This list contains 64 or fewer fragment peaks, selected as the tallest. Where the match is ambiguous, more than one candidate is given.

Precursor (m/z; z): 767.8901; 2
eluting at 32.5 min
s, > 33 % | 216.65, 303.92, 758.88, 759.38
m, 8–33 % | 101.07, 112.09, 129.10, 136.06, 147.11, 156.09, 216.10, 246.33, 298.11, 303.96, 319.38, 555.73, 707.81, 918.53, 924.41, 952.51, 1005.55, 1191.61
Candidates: {"QSQGESGSVSVDVKK": "90%"}
Precursor mass error: +1.4 ppm
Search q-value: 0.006
Protein match: Synemin (Synm, Q70IV5)
Protein positions: 974-988
Species: Mus musculus
Stretches of unproven order: Q1-S2, G4-E5, G7-K14
Annotated peaks: 147.11 y1 +K; 918.53 y9; 1005.55 y10 +S; 1191.61 y12 +GE; 216.10 b2 +QS; 129.10 y1-H2O; 101.07 a1; 758.88 prec-H2O++; 759.38 prec-NH3++

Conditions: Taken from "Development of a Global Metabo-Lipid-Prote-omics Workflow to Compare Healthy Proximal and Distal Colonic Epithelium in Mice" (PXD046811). The material is from Mus musculus. Protease for the digest: trypsin. Acquisition: HCD on Q Exactive HF-X.